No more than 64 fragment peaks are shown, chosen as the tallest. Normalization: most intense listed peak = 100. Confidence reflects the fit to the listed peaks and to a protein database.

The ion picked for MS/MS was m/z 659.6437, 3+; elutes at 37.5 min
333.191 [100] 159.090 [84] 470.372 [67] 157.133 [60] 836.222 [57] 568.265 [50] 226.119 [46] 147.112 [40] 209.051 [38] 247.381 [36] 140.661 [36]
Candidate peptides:
1. KPEKPM(ox)DPQAM(ox)MEVWK	very low, 30%
2. KPEKPM(ox)DPQAMM(ox)EVWK	very low, 25%
Too few site-determining ions to place the modification firmly.
Neutral mass: 1975.909 Da
Labelled peaks, assuming the first: 333.191 y(2); 159.090 imm. W; 568.265 y(9)^2+; 226.119 PQ internal; 147.112 y(1)

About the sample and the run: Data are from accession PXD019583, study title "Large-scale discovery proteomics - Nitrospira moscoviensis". The sample under study is from Nitrospira moscoviensis. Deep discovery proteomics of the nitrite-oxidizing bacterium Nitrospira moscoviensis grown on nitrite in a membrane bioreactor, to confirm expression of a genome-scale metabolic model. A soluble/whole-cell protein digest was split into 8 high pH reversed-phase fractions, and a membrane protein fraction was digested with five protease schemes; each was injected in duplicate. Experimental condition: run type: fraction series; strain: M-1; genome: NZ_CP011801.1; material: cells; medium: NOB mineral salts medium with nitrite; setting: membrane bioreactor, steady state; extract: soluble protein fraction, high pH reversed-phase fractionated; fraction: high pH fraction 6. Enzyme used for proteolysis: trypsin. Measurements were performed with Q Exactive as the instrument.